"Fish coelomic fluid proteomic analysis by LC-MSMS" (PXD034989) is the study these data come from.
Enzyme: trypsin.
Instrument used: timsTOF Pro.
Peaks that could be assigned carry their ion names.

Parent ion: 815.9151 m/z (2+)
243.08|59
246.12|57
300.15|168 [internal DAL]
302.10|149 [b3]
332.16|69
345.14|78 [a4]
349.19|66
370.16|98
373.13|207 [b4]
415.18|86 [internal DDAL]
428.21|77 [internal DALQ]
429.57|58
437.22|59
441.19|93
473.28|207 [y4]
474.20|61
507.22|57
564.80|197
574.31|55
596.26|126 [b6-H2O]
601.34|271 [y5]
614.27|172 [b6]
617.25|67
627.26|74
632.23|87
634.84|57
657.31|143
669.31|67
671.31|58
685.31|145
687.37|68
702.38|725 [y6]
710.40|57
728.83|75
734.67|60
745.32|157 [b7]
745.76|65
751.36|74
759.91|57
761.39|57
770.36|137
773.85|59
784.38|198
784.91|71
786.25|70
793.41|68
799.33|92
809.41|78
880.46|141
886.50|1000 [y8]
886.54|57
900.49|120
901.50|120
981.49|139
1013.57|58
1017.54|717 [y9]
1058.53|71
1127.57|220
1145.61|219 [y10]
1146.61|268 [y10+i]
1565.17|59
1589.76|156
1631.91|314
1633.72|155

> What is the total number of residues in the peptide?
15 amino acid residues.

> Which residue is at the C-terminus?
Residue: arginine (R).

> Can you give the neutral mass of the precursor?
Computed: 1629.816 Da. Method: (m/z − 1.00728) × 2.

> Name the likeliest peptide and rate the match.
ADDALQMALTQINAR
Estimated probability: 0.99

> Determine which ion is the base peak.
Ion: y8. m/z: 886.50. Corresponds to the last 8 residues (ALTQINAR), charge 1+.

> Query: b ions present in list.
b3, b4, b6 and b7.

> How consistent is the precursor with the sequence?
The theoretical value, m/z 815.9145, yields a relative error of +0.7 ppm.